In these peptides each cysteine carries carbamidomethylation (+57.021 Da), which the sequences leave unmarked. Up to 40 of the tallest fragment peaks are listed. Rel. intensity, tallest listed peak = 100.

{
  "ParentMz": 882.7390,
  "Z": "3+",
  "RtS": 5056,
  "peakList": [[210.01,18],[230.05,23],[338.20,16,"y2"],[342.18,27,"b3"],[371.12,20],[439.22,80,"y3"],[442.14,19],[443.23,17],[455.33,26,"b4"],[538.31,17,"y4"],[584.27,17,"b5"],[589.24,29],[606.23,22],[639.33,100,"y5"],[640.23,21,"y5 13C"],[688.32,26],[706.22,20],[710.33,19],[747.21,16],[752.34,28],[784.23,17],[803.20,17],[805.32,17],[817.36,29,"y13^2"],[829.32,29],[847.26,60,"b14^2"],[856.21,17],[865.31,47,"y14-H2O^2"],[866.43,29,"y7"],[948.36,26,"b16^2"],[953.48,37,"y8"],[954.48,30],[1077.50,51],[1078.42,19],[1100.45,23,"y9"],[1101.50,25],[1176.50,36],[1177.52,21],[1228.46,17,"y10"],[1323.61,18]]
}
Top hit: [Carbamyl]-GKLIEAEDNMNCQM[Oxidation]SNITVTYR
Probability: 50%
Close rivals: [Carbamyl]-GKLIEAEDNM[Oxidation]NCQMSNITVTYR 15%; another sequence or form 35%
The peaks do not settle the modification site.
Precursor neutral mass: 2645.195 Da

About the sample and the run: Origin (species): Homo sapiens. Protease for the digest: trypsin. Spectra were acquired by HCD fragmentation; the instrument was Orbitrap Fusion Lumos. Low-resolution MS/MS; allow 0.5 m/z on fragment masses.